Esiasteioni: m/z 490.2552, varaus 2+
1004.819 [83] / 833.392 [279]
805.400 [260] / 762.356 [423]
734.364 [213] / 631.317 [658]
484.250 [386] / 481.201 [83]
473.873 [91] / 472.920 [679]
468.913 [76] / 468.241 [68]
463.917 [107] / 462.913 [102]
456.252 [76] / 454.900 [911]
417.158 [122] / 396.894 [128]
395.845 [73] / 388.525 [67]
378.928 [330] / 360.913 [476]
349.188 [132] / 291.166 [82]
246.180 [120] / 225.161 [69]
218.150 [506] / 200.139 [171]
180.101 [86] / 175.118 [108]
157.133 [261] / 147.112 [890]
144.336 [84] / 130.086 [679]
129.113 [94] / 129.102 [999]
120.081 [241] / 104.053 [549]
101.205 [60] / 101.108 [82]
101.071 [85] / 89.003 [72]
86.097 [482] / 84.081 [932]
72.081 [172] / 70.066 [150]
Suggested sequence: RTPEFMAK (confidence 99%)
Calculated monoisotopic mass: 978.4957 Da; Error: +0.2 ppm; Explained intensity: 60%; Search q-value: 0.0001; Protein: Alkaline phosphatase 4 (BATR1942_02305, A0ABM5LUH3); Location: 352-359; Measured neutral mass: 978.496 Da; Stretches of unproven order: R1-E4
Matched peaks:
P immonium 70.066
K-NH3 immonium 84.081
K immonium 101.108
M immonium 104.053
F immonium 120.081
y1-H2O 129.102
a1 129.113
y1-NH3 130.086
y1 147.112
y2-H2O 200.139
y2 218.150
y3 349.188
a4 456.252
b4 484.250
b5 631.317
a6 734.364
b6 762.356
a7 805.400
b7 833.392

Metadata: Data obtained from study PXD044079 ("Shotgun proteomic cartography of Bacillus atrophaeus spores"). Taxonomy: Bacillus atrophaeus ATCC 9372. Conditions of this sample: strain: ATCC 9372; material: spores; extract: SDS-PAGE single band, trypsin digest. Digestion of the proteins employed trypsin. Data acquired on Q Exactive HF.